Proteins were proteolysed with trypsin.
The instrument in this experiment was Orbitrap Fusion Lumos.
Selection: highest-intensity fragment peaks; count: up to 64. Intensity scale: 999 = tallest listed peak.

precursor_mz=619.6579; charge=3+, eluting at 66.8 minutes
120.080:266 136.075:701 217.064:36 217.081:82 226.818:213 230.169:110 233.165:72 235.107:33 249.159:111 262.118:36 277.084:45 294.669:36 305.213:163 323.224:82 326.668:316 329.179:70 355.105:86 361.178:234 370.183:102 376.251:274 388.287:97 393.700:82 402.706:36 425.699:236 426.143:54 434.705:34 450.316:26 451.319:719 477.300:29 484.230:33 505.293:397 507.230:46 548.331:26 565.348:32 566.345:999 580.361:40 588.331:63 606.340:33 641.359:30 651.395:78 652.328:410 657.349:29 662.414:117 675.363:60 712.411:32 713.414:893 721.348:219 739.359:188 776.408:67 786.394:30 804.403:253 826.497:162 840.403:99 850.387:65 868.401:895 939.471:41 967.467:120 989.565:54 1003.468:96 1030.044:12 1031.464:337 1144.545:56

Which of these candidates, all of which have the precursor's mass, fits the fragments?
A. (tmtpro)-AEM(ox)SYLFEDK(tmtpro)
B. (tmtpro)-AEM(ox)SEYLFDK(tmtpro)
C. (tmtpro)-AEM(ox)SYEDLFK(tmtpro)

(tmtpro)-AEM(ox)SEYLFDK(tmtpro), option B. How many b and y ions match? 6 for A, 12 for B and 7 for C.

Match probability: 99%
Fragment matches:
120.080: Imm-F
136.075: Imm-Y
217.081: int(SE)
277.084: int(EM(ox))
305.213: intact tag
376.251: b1
451.319: y1
477.300: a2
505.293: b2
548.331: y2-H2O
566.345: y2
588.331: b3-CH4SO
652.328: b3
675.363: b4-CH4SO
713.414: y3
721.348: b4-H2O
739.359: b4
804.403: b5-CH4SO
826.497: y4
840.403: a5
850.387: b5-H2O
868.401: b5
967.467: b6-CH4SO
989.565: y5
1003.468: a6
1031.464: b6
1144.545: b7